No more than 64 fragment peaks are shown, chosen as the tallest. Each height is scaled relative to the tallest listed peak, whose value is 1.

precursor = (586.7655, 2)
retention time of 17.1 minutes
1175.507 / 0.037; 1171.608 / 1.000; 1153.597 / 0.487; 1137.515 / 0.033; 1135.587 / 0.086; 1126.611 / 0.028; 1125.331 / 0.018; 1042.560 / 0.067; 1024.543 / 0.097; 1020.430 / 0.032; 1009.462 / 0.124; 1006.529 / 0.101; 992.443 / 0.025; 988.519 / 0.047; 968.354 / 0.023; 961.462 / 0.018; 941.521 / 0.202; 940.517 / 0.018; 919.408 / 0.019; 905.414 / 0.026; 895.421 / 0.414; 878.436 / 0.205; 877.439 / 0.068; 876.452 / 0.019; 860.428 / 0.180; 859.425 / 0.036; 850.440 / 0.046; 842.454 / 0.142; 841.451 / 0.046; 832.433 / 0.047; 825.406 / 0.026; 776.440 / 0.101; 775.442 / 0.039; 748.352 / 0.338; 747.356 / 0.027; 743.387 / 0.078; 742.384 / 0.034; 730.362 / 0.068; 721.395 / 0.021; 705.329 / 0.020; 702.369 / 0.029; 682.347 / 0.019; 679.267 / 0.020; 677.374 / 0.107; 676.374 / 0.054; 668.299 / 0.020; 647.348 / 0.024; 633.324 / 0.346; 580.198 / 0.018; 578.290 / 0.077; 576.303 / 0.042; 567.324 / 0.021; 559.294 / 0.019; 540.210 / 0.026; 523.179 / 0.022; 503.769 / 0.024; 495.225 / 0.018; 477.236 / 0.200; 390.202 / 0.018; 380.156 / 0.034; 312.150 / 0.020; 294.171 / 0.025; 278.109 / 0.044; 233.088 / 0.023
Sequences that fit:
1) YNFDGVSTNR, 99%
Modifications: none
Formula: C50H73N15O18
Mass error: -8.0 ppm
Bond coverage: 7 of 9
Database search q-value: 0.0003
Protein match: Coiled-coil domain-containing protein 169 (CCDC169, A6NNP5)
Peak assignments: {"y3": 390.202, "y4": 477.236, "y5": 576.303, "y6": 633.324, "y7": 748.352, "y8": 895.421, "y9": 1009.462, "b2": 278.109, "b4": 540.210, "y9-NH3": 992.443, "b4-NH3": 523.179, "b5-NH3": 580.198, "b6-NH3": 679.267}
Another precursor seems to contribute: ETVVRYEKF (2+, m/z 585.81): y5 742.384, y6 841.451, b7 877.439, y7 940.517

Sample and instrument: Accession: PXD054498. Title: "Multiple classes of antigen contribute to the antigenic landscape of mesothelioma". The sample derives from Homo sapiens. Pleural effusion cells lysed; HLA class I complexes immunoprecipitated with W6/32 on Protein A resin, eluted with 10% acetic acid, filtered through a 5 kDa cutoff; Evosep One Whisper 20 SPD, timsTOF Pro 2 DDA with iRT peptides. Sample conditions: material: pleural effusion cells; clinical group: epithelioid malignant pleural mesothelioma; extract: HLA class I peptides (W6/32 immunoprecipitation). Enzyme: none (no digestion step). The mass spectrometer used for acquisition was Bruker Daltonics timsTOF series.